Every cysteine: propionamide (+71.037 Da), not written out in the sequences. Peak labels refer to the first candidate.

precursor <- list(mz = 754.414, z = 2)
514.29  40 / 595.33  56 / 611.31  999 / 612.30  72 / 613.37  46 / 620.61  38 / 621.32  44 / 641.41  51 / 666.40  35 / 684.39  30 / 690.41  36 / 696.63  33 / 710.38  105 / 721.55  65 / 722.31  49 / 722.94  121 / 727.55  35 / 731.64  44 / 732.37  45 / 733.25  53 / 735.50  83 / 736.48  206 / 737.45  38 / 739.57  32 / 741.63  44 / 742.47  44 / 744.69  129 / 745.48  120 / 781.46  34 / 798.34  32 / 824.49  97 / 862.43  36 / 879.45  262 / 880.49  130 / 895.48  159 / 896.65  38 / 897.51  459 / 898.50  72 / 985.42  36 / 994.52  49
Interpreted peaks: y6 (611.31), b9 (897.51), b9-H2O (879.45), y9 (895.48), y7 (710.38), y8 (824.49), y6 isotope (612.30), b9 isotope (898.50), b6-H2O (595.33), b6 (613.37), y9 isotope (896.65), b7-H2O (666.40), b8-NH3 (781.46), b8 (798.34), b7 (684.39)
Candidates, best first:
1. ILEGTVANVPPQGGR (confidence 0.99)
Intensity explained: 61%; Backbone bonds with an ion: 4 of 14; Protein: ATP-dependent Clp protease ATP-binding subunit ClpX (clpX, Q180E8); Position in protein: 211-225; Organism: Clostridioides difficile

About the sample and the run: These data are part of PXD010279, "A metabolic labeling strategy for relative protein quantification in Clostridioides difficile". Sample origin: Clostridioides difficile 630. Proteins were proteolysed with trypsin. Mass spectrometer LTQ Orbitrap Velos, fragmentation CID. The fragment scans are low resolution (about ±0.5 m/z).